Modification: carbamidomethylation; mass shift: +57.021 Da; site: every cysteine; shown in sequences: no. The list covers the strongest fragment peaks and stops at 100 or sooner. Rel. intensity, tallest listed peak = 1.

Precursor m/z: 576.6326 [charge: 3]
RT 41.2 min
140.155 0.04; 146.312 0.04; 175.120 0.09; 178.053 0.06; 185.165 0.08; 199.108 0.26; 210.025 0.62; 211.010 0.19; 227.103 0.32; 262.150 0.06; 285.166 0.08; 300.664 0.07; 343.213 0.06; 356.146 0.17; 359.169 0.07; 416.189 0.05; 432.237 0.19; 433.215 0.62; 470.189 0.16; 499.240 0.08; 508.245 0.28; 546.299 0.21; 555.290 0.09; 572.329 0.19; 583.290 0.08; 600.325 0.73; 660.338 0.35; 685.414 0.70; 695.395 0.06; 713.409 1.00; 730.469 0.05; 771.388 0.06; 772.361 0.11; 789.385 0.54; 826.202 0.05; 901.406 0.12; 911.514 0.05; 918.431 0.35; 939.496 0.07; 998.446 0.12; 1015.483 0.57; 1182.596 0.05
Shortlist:
- QRFPALPEENIGNSR [near certain, 99%]
Molecular formula: C74H118N24O24; Calculated mass: 1726.8751 Da; Error: +0.5 ppm; Intensity explained: 86%; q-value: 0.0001; Residues whose order the peaks leave open: Q1-R2, P4-A5, G12-N13
Fragment matches:
- 713.41: b6
- 600.33: b5
- 685.41: a6
- 433.22: y4
- 1015.48: y9
- 789.39: y7
- 660.34: y6
- 918.43: y8
- 227.10: PE internal
- 508.25: y9++
- 199.11: PE-CO internal
- 546.30: y5
- 432.24: b3
- 572.33: a5
- 356.15: PEE internal
- 470.19: PEEN internal
- 998.45: y9-NH3
- 901.41: y8-NH3
- 772.36: y7-NH3
- 175.12: y1
- 583.29: b5-NH3
- 285.17: b2
- 499.24: y9-H2O++
- 300.66: b5++
- 939.50: b8
- 359.17: y3-NH3
- 771.39: y7-H2O
- 262.15: y2
- 695.40: b6-H2O
- 1182.60: b10
- 416.19: y4-NH3
- 911.51: a8

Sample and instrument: Protein cleavage by trypsin. The measurements used Q Exactive as the mass spectrometer and HCD for fragmentation.